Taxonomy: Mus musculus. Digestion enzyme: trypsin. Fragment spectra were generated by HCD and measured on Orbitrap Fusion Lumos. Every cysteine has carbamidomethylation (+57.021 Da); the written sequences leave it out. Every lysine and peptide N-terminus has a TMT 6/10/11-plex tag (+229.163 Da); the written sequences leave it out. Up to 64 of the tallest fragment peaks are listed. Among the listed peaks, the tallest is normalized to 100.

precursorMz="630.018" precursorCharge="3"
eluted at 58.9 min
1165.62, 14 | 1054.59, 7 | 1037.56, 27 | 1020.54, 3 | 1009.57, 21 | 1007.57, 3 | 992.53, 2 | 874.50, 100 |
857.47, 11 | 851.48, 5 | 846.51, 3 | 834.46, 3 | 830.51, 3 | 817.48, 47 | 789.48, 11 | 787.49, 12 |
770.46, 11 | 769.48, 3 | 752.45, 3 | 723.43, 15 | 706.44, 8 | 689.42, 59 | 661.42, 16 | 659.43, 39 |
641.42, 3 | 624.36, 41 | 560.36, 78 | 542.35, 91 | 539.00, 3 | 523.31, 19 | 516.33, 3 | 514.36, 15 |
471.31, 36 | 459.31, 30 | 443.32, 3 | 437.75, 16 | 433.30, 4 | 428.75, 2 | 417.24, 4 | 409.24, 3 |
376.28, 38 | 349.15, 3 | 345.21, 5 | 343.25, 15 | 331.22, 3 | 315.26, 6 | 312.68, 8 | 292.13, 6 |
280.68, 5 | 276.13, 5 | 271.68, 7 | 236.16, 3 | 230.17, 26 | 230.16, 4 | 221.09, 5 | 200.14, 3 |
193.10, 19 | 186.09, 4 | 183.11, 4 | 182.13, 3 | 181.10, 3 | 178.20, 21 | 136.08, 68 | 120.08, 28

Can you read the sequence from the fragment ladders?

From precursor m/z 630.018 and charge 3+, the neutral mass comes to 1887.032 Da.

Starting from water plus a proton (19.018), the y series reads from the C-terminus:
y1 376.28: +357.26 = K(+229.16)
y2 523.31: +147.03 = M(+15.99)
y3 624.36: +101.05 = T
y4 723.43: +99.07 = V
y5 851.48: +128.05 = Q
MH+ minus the last y ion: 1036.56 = an unassigned stretch

The b series is read from the N-terminus and starts from a proton (1.007):
b1 343.25: +342.24 = L/I with the terminal +229.16
b2 471.31: +128.06 = Q
b3 542.35: +71.04 = A
b4 689.42: +147.07 = F
b5 817.48: +128.06 = Q
b6 874.50: +57.02 = G
b7 1037.56: +163.06 = Y
b8 1165.62: +128.06 = Q

Matched peptide: LQAFQGYQVTM[Oxidation]K. Calculated mass: 1887.033 Da. The steps do not tell L from I, so the letters chosen there are not shown by the ladders.

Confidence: secure
Interpreted peaks: {"120.08": "immonium F", "136.08": "immonium Y", "186.09": "internal-QG", "193.10": "internal-GY-CO", "221.09": "internal-GY", "230.17": "whole tag", "276.13": "internal-FQ", "280.68": "y3-CH4SO^2+", "292.13": "internal-YQ", "312.68": "y3^2+", "315.26": "a1", "343.25": "b1", "349.15": "internal-QGY", "376.28": "y1", "417.24": "y5-H2O^2+", "443.32": "a2", "459.31": "y2-CH4SO", "471.31": "b2", "514.36": "a3", "523.31": "y2", "542.35": "b3", "560.36": "y3-CH4SO", "624.36": "y3", "659.43": "y4-CH4SO", "661.42": "a4", "689.42": "b4", "723.43": "y4", "787.49": "y5-CH4SO", "789.48": "a5", "817.48": "b5", "834.46": "y5-NH3", "846.51": "a6", "851.48": "y5", "857.47": "b6-NH3", "874.50": "b6", "1007.57": "y7-CH4SO", "1009.57": "a7", "1020.54": "b7-NH3", "1037.56": "b7", "1165.62": "b8"}